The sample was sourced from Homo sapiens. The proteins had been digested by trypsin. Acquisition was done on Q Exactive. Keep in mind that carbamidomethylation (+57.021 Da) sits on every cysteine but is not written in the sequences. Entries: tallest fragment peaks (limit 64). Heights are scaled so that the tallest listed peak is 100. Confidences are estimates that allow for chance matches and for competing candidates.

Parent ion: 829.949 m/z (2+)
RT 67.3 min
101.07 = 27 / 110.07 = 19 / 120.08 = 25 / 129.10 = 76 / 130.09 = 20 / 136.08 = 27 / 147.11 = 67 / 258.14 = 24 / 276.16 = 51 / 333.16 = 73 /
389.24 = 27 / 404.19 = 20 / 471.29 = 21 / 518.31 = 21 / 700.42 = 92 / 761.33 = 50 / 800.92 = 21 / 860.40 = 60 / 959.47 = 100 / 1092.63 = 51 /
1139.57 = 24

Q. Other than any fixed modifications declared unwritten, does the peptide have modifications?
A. No, none to report.

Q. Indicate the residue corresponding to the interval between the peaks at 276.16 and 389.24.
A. A difference of 113.08 is observed; it matches leucine or isoleucine (L/I), residue mass 113.08.

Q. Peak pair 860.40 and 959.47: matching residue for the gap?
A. It works out to 99.07, which fits valine (V) (residue mass 99.07).

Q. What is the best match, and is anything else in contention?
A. FGQYAGHVVPTILEK [very strong]

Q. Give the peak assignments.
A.
ion	m/z
imm Q	101.07
imm H	110.07
imm F	120.08
y1-H2O	129.10
y1-NH3	130.09
imm Y	136.08
y1	147.11
y2-H2O	258.14
y2	276.16
b3	333.16
y3	389.24
y9++	518.31
y6	700.42
b7	761.33
b8	860.40
b9	959.47
y10	1092.63
b11-H2O	1139.57